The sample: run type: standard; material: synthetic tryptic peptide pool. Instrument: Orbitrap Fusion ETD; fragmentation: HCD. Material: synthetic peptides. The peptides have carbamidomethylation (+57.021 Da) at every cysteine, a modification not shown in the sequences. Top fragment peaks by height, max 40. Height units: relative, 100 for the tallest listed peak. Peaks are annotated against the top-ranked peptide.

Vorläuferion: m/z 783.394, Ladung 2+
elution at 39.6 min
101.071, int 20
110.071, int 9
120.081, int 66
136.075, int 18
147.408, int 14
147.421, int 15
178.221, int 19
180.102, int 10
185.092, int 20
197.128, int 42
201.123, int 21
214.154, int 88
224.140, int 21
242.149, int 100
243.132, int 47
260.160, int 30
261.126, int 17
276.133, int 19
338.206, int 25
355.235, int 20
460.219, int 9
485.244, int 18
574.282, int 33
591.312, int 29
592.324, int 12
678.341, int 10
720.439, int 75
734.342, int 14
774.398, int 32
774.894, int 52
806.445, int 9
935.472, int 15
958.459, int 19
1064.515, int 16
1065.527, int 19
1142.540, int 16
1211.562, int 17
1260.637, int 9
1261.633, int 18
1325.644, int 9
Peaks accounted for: 260.160: y2, 591.312: y5, 678.341: y6, 806.445: y7, 935.472: y8, 1064.515: y9, 1211.562: y10, 242.149: b2, 355.235: b3, 243.132: y2-NH3, 574.282: y5-NH3, 1260.637: y11-CH4SO, 224.140: b2-H2O, 338.206: b3-NH3, 485.244: b4-NH3, 958.459: b8-NH3, 1142.540: b10-NH3, 101.071: a1, 214.154: a2, 774.398: parent-H2O(2+), 774.894: parent-NH3(2+), 185.092: int. SP, 261.126: int. LM[+15.9949], 276.133: int. FQ, 460.219: int. PSFQ, 120.081: imm F, 592.324: y5 M+1, 1065.527: y9 M+1
Candidate: QILM[+15.9949]EEKSPSFQL, probability 99%
PTMs: oxidation on M4
Molecular formula: C69H112N16O23S
Matched intensity: 75%
Bonds covered: 8 of 12
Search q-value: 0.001
Termini: one end was not made by the enzyme
Order not fixed by the main ion series: Q1-I2, P9-F11, Q12-L13